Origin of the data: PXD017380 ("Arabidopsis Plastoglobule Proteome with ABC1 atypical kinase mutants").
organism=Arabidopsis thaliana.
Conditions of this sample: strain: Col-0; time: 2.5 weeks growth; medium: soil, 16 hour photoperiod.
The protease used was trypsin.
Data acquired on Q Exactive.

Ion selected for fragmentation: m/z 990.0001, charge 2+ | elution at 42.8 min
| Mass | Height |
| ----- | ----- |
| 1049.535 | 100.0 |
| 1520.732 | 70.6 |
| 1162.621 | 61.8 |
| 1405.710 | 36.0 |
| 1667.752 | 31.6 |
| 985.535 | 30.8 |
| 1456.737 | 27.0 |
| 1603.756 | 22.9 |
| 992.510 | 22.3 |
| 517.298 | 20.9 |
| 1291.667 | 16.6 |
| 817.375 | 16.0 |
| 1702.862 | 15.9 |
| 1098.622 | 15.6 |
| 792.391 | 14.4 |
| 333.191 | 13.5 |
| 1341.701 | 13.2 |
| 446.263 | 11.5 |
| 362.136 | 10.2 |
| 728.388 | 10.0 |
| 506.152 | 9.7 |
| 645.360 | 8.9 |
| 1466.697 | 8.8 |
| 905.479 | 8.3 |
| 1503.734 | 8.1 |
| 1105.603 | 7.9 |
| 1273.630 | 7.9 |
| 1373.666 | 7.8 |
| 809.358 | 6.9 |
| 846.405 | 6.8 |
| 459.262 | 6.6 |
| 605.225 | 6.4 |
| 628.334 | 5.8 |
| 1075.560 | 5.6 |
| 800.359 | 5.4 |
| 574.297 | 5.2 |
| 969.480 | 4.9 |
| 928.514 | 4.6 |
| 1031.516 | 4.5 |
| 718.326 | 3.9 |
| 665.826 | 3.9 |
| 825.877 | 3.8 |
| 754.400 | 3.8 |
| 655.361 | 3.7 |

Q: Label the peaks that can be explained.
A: 446.263 y4, 517.298 y5, 645.360 y6, 792.391 y7, 905.479 y8, 992.510 y9, 1049.535 y10, 1162.621 y11, 1291.667 y12, 1405.710 y13, 1520.732 y14, 1667.752 y15, 459.262 b4, 574.297 b5, 817.375 b7, 628.334 y6-NH3, 928.514 y9-CH4SO, 985.535 y10-CH4SO, 1031.516 y10-H2O, 1098.622 y11-CH4SO, 1273.630 y12-H2O, 1341.701 y13-CH4SO, 1456.737 y14-CH4SO, 825.877 y15-NH3 2+, 800.359 b7-NH3, 969.480 b9-H2O, 362.136 internal-VM(ox)D

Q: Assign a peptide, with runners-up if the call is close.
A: LVVM(ox)DNELGSLM(ox)QALEGK
Certainty: firm
Not ruled out: nothing close

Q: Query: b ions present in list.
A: b4, b5 and b7.

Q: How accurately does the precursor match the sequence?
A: Error +5.3 ppm vs. calculated m/z 989.9948.

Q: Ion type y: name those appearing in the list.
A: y4, y5, y6, y7, y8, y9, y10, y11, y12, y13, y14 and y15.

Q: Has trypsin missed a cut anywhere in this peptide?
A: Missed cleavages: none.